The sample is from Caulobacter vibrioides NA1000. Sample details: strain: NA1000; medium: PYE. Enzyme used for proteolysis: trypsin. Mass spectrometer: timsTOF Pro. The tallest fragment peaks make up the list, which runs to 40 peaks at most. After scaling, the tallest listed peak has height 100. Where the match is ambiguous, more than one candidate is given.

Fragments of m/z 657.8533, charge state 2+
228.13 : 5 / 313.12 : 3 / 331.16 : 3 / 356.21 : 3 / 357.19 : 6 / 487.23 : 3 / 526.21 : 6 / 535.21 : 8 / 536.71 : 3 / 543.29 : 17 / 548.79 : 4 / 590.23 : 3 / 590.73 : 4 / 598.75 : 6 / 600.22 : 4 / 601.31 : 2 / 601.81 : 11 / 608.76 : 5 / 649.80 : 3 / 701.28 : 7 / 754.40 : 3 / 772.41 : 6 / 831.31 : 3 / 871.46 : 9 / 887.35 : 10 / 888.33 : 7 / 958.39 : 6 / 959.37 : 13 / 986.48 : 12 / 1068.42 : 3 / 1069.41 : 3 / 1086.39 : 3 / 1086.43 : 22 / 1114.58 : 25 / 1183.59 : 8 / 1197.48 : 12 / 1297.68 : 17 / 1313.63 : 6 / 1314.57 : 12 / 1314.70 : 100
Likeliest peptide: ISKDNTLPVGDR (very likely, 90%)
Modified residues: none; Elemental formula: C55H95N17O20; Monoisotopic mass: 1313.6939 Da; Precursor error: -1.4 ppm; Share of listed intensity explained: 50%; Bonds covered: 5 of 11; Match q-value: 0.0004; Observed mass: 1313.692 Da
Fragment annotation:
y5	543.29
y8	871.46
y9	986.48
y10	1114.58
y11^2	601.31
b7	772.41
y10-18^2	548.79
y11-18	1183.59
b7-18	754.40
precursor	1314.70
int SKD	331.16